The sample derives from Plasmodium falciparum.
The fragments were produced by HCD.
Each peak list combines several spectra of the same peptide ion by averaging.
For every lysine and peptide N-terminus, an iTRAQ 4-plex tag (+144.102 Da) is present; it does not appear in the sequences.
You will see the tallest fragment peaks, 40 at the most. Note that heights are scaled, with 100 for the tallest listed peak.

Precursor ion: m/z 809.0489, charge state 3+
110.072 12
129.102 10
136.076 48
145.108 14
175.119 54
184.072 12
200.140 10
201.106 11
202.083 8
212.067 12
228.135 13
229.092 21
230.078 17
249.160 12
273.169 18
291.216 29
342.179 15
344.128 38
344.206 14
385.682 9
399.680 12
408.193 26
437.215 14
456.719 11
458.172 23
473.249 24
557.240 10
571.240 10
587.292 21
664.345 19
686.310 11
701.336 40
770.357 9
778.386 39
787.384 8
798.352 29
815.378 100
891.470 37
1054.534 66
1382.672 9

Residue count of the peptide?
Its length is 19 residues.

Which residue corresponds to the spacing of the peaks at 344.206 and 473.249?
Observed difference: 129.043. Matching residue: glutamate (E). Residue mass: 129.043.

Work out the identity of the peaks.
y1 +R = 175.119; y3 +FD = 437.215; y5 +NI = 664.345; y6 +N = 778.386; y7 +I = 891.470; y8 +Y = 1054.534; y11 +DNV = 1382.672; b1 +Q = 273.169; b2 +A = 344.206; b3 +E = 473.249; b4 +N = 587.292; b5 +N = 701.336; b6 +N = 815.378; b6-NH3 = 798.352; a6 = 787.384; IN-CO internal = 200.140; DN-CO internal = 202.083; IN internal = 228.135; NN internal = 229.092; DN internal = 230.078; INN internal = 342.179; PMD internal = 344.128; NPMD internal = 458.172; PMDNV internal = 557.240; Imm-Y = 136.076; cleaved tag = 145.108

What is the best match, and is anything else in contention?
{"QAENNNPMDNVYINNIFDR": "99%"}

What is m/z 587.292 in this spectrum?
The ion b4 gives the peak at m/z 587.292; it corresponds to the first 4 residues (QAEN), charge 1+.

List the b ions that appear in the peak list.
b1, b2, b3, b4, b5 and b6.

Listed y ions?
y1, y3, y5, y6, y7, y8 and y11.